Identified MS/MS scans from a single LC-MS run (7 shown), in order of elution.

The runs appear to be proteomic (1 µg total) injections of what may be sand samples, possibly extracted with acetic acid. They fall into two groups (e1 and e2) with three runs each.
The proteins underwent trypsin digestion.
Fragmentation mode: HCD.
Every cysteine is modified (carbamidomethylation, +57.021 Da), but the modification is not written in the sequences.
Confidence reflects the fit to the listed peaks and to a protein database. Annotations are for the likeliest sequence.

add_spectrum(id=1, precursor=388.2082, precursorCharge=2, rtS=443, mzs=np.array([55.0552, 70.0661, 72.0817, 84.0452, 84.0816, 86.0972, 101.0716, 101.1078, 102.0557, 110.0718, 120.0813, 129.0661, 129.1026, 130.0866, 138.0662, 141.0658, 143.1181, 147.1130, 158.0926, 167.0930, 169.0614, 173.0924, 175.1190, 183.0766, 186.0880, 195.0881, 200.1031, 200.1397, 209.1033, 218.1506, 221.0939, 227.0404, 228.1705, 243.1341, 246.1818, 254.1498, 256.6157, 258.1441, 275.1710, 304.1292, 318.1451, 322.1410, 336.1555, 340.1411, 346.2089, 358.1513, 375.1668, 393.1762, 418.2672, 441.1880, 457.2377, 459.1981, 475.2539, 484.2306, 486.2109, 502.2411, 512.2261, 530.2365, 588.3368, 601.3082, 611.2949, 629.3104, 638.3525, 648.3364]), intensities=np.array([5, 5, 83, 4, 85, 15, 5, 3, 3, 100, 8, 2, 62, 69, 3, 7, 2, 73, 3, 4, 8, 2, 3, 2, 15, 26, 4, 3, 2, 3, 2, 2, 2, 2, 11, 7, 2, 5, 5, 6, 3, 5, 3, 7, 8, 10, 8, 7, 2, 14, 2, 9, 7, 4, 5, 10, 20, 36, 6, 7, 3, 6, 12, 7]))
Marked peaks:
- 147.1130: y1 +K
- 246.1818: y2 +V
- 418.2672: y4 +TA
- 638.3525: y6 +GY
- 195.0881: b2 +HG
- 358.1513: b3 +Y
- 459.1981: b4 +T
- 530.2365: b5 +A
- 629.3104: b6 +V
- 129.1026: y1-H2O
- 130.0866: y1-NH3
- 228.1705: y2-H2O
- 340.1411: b3-H2O
- 441.1880: b4-H2O
- 512.2261: b5-H2O
- 256.6157: b5-H2O++
- 611.2949: b6-H2O
- 167.0930: a2
- 502.2411: a5
- 601.3082: a6
- 173.0924: int. TA
- 221.0939: int. GY
- 304.1292: int. GYT-H2O
- 318.1451: int. YTA-H2O
- 322.1410: int. GYT
- 336.1555: int. YTA
- 393.1762: int. GYTA
- 72.0817: imm(V)
- 84.0816: imm(K-NH3)
- 101.1078: imm(K)
- 110.0718: imm(H)
Candidate sequences:
1. HGYTAVK - 99%
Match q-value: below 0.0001; Precursor neutral mass: 774.402 Da

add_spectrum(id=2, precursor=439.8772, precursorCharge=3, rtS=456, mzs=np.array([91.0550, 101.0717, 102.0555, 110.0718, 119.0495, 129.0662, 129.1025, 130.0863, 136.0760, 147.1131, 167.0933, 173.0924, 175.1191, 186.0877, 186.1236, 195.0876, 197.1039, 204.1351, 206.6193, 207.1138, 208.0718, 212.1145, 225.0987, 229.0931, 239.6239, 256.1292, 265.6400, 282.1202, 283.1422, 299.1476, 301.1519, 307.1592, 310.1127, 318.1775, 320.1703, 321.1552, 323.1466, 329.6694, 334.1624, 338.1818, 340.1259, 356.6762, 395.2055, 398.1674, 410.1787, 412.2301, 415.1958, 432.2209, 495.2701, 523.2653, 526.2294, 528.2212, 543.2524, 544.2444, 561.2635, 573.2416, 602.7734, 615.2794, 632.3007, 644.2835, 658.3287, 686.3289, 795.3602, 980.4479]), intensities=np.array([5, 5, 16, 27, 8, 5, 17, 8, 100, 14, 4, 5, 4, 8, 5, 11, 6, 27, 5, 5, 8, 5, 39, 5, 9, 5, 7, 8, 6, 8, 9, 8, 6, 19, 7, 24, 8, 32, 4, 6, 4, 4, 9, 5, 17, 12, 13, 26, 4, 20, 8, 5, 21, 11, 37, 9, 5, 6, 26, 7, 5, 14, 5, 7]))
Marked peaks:
- 147.1131: y1 +K
- 204.1351: y2 +G
- 318.1775: y3 +N
- 432.2209: y4 +N
- 561.2635: y5 +E
- 632.3007: y6 +A
- 795.3602: y7 +Y
- 980.4479: y9 +GQ
- 602.7734: y11++ +SH
- 338.1818: b3 +ISH
- 395.2055: b4 +G
- 523.2653: b5 +Q
- 686.3289: b6 +Y
- 129.1025: y1-H2O
- 130.0863: y1-NH3
- 186.1236: y2-H2O
- 301.1519: y3-NH3
- 415.1958: y4-NH3
- 543.2524: y5-H2O
- 544.2444: y5-NH3
- 615.2794: y6-NH3
- 320.1703: b3-H2O
- 495.2701: a5
- 658.3287: a6
- 167.0933: int. HG-CO
- 186.0877: int. GQ
- 195.0876: int. HG
- 197.1039: int. SH-CO
- 225.0987: int. SH
- 229.0931: int. NN
- 282.1202: int. SHG
- 323.1466: int. HGQ
- 410.1787: int. SHGQ
- 101.0717: imm(Q)
- 102.0555: imm(E)
- 110.0718: imm(H)
- 136.0760: imm(Y)
Candidate sequences:
1. ISHGQYAENNGK - 99%
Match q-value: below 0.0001; Precursor neutral mass: 1316.610 Da

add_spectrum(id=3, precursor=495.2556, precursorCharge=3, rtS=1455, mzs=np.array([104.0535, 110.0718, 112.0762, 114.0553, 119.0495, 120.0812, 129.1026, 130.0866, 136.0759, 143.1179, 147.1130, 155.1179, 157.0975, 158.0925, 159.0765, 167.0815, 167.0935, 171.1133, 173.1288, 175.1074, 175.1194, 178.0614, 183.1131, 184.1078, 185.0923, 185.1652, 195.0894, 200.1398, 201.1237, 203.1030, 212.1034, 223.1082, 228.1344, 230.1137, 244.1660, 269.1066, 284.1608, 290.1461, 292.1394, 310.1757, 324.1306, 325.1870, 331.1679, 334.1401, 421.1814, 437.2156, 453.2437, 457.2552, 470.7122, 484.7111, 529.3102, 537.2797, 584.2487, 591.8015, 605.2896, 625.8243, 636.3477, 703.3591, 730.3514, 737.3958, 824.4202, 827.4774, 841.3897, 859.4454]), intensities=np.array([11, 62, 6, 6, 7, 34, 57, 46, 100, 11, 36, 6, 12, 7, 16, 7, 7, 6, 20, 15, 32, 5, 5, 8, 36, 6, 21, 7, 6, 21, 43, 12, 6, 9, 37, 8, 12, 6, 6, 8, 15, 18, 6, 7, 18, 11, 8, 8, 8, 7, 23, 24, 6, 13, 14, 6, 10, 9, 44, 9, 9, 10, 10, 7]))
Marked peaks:
- 147.1130: y1 +K
- 310.1757: y2 +Y
- 730.3514: y6
- 591.8015: y10++
- 203.1030: b2 +TT
- 129.1026: y1-H2O
- 130.0866: y1-NH3
- 841.3897: y7-NH3
- 185.0923: b2-H2O
- 284.1608: b3-H2O
- 175.1074: a2
- 292.1394: int. PGH
- 324.1306: int. GHE
- 325.1870: int. PNL
- 421.1814: int. PGHE
- 453.2437: int. PNLQ
- 584.2487: int. PGHEY
- 110.0718: imm(H)
- 136.0759: imm(Y)
Candidate sequences:
1. TTVPNLQPGHEYK - 90%
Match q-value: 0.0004; Precursor neutral mass: 1482.745 Da

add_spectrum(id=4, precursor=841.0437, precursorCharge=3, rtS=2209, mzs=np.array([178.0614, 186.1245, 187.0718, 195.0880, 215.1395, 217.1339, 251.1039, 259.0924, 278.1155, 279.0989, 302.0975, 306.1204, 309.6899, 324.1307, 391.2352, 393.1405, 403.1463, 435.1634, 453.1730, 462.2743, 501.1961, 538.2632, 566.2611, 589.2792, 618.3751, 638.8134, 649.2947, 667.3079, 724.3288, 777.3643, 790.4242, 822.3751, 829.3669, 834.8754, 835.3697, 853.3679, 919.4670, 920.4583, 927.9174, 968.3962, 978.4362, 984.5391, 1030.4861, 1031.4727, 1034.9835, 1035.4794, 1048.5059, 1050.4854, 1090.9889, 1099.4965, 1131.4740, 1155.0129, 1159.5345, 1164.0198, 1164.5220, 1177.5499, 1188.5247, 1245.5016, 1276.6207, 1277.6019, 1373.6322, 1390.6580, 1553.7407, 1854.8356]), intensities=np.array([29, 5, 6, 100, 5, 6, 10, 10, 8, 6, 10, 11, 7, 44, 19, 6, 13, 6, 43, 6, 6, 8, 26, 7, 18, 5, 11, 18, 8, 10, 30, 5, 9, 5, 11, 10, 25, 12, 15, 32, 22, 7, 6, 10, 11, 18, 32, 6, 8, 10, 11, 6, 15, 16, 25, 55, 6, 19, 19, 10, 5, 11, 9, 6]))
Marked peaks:
- 391.2352: y3 +PFK
- 462.2743: y4 +A
- 618.3751: y5 +R
- 309.6899: y5++
- 790.4242: y7 +GD
- 919.4670: y8 +E
- 1048.5059: y9 +E
- 1177.5499: y10 +E
- 589.2792: y10++
- 1276.6207: y11 +V
- 638.8134: y11++
- 1390.6580: y12 +N
- 1553.7407: y13 +Y
- 777.3643: y13++
- 834.8754: y14++ +D
- 1854.8356: y16 +GE
- 927.9174: y16++
- 978.4362: y17++ +T
- 1034.9835: y18++ +L
- 1099.4965: y19++ +E
- 1164.0198: y20++ +E
- 195.0880: b2 +GH
- 324.1307: b3 +E
- 453.1730: b4 +E
- 566.2611: b5 +L
- 667.3079: b6 +T
- 724.3288: b7 +G
- 853.3679: b8 +E
- 968.3962: b9 +D
- 1131.4740: b10 +Y
- 1245.5016: b11 +N
- 1030.4861: y9-H2O
- 1031.4727: y9-NH3
- 1159.5345: y10-H2O
- 1373.6322: y12-NH3
- 1090.9889: y19-NH3++
- 1155.0129: y20-H2O++
- 306.1204: b3-H2O
- 435.1634: b4-H2O
- 649.2947: b6-H2O
- 538.2632: a5
- 835.3697: prec-NH3+++
- 187.0718: int. GE
- 215.1395: int. LT
- 251.1039: int. DY-CO
- 259.0924: int. EE
- 278.1155: int. YN
- 279.0989: int. DY
- 302.0975: int. GED
- 393.1405: int. DYN
- 403.1463: int. TGED
- 1035.4794: y18++ isotope
- 1164.5220: y20++ isotope
Candidate sequences:
1. GHEELTGEDYNVEEEGDRAPFK - 99%
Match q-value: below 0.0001; Precursor neutral mass: 2520.109 Da

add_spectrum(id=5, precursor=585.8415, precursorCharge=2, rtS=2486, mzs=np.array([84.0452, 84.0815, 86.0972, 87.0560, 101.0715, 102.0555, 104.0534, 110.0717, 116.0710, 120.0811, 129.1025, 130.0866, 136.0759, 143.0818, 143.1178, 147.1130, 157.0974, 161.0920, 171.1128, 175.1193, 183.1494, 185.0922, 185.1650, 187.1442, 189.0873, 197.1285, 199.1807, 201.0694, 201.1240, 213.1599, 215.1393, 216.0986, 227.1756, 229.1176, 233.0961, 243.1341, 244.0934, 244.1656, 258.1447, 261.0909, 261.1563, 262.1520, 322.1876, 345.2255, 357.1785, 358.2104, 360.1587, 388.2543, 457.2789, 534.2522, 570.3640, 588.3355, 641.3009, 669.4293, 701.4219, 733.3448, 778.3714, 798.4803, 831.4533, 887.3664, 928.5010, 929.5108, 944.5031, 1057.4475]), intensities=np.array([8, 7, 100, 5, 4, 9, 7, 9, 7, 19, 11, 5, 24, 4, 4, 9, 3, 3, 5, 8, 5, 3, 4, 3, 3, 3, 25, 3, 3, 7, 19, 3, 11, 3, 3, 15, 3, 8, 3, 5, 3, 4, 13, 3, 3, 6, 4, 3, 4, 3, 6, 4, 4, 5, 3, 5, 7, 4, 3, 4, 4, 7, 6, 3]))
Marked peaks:
- 147.1130: y1 +K
- 388.2543: y3 +IQ
- 588.3355: y5 +AE
- 701.4219: y6 +L
- 944.5031: y8 +NE
- 227.1756: b2 +IL
- 129.1025: y1-H2O
- 130.0866: y1-NH3
- 258.1447: y2-NH3
- 199.1807: a2
- 357.1785: int. LNE
- 84.0452: imm(E-H2O)
- 84.0815: imm(K-NH3)
- 86.0972: imm(L/I)
- 87.0560: imm(N)
- 101.0715: imm(Q)
- 102.0555: imm(E)
Candidate sequences:
1. ILNELAEIQK - 99%
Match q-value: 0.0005; Precursor neutral mass: 1169.668 Da

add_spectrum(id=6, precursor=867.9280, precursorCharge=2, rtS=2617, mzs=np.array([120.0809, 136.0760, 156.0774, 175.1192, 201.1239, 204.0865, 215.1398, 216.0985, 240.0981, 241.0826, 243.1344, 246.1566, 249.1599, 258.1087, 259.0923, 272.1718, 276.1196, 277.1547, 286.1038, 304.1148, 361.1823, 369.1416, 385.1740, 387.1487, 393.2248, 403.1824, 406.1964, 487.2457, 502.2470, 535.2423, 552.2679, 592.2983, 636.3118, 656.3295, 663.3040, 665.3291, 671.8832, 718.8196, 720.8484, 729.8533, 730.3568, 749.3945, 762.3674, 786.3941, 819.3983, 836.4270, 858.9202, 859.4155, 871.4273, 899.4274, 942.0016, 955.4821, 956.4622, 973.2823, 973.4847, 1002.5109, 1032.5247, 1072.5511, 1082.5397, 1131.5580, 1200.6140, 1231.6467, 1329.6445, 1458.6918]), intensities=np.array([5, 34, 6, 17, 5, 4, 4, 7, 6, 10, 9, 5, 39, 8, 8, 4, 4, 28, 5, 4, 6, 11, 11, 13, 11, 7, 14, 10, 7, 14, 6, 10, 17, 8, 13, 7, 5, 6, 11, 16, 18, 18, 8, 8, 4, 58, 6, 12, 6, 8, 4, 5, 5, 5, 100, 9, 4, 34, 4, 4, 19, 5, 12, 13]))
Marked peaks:
- 175.1192: y1 +R
- 246.1566: y2 +A
- 393.2248: y3 +F
- 636.3118: y5 +NE
- 749.3945: y6 +I
- 836.4270: y7 +S
- 973.4847: y8 +H
- 487.2457: y8++
- 1072.5511: y9 +V
- 1200.6140: y10 +Q
- 1329.6445: y11 +E
- 665.3291: y11++
- 1458.6918: y12 +E
- 729.8533: y12++
- 786.3941: y13++ +L
- 277.1547: b2 +YL
- 406.1964: b3 +E
- 535.2423: b4 +E
- 663.3040: b5 +Q
- 762.3674: b6 +V
- 899.4274: b7 +H
- 819.3983: y7-NH3
- 955.4821: y8-H2O
- 956.4622: y8-NH3
- 592.2983: y10-NH3++
- 656.3295: y11-H2O++
- 720.8484: y12-H2O++
- 249.1599: a2
- 871.4273: a7
- 858.9202: prec-H2O++
- 859.4155: prec-NH3++
- 201.1239: int. SI
- 215.1398: int. LE-CO
- 240.0981: int. EQ-H2O
- 241.0826: int. EE-H2O
- 243.1344: int. LE
- 258.1087: int. EQ
- 259.0923: int. EE
- 369.1416: int. EEQ-H2O
- 387.1487: int. EEQ
- 120.0809: imm(F)
- 136.0760: imm(Y)
- 730.3568: y12++ isotope
Candidate sequences:
1. YLEEQVHSINEFAR - 99%
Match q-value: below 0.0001; Precursor neutral mass: 1733.841 Da

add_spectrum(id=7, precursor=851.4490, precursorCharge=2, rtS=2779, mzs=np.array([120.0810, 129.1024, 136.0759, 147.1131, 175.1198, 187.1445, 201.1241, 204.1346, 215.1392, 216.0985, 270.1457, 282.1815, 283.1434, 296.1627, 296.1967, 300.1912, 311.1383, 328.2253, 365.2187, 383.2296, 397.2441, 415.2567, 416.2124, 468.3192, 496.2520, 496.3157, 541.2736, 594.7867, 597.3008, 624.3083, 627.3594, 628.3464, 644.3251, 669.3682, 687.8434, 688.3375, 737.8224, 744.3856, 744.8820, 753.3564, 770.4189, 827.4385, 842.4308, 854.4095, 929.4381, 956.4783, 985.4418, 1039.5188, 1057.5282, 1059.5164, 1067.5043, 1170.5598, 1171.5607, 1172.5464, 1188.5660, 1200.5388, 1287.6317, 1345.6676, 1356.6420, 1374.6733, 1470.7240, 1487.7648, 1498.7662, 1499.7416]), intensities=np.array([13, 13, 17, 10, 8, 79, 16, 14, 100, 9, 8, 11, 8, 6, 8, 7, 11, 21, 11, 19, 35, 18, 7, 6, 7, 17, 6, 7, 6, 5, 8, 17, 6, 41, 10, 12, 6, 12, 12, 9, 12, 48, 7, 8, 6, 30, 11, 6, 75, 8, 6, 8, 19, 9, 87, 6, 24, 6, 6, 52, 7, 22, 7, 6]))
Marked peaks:
- 147.1131: y1 +K
- 204.1346: y2 +G
- 416.2124: y4 +PD
- 669.3682: y6 +PR
- 770.4189: y7 +T
- 827.4385: y8 +G
- 956.4783: y9 +E
- 1057.5282: y10 +T
- 1188.5660: y11 +M
- 594.7867: y11++
- 1287.6317: y12 +V
- 644.3251: y12++
- 1374.6733: y13 +S
- 687.8434: y13++
- 1487.7648: y14 +L
- 744.3856: y14++
- 215.1392: b2 +TL
- 328.2253: b3 +L
- 415.2567: b4 +S
- 1498.7662: b14
- 129.1024: y1-H2O
- 1039.5188: y10-H2O
- 1170.5598: y11-H2O
- 1171.5607: y11-NH3
- 1356.6420: y13-H2O
- 1470.7240: y14-NH3
- 397.2441: b4-H2O
- 496.3157: b5-H2O
- 627.3594: b6-H2O
- 187.1445: a2
- 842.4308: prec-H2O++
- 201.1241: int. LS
- 282.1815: int. LSV-H2O
- 300.1912: int. LSV
- 744.8820: y14++ isotope
Candidate sequences:
1. TLLSVMTEGTPRPDGK - 99%
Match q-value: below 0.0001; Precursor neutral mass: 1700.883 Da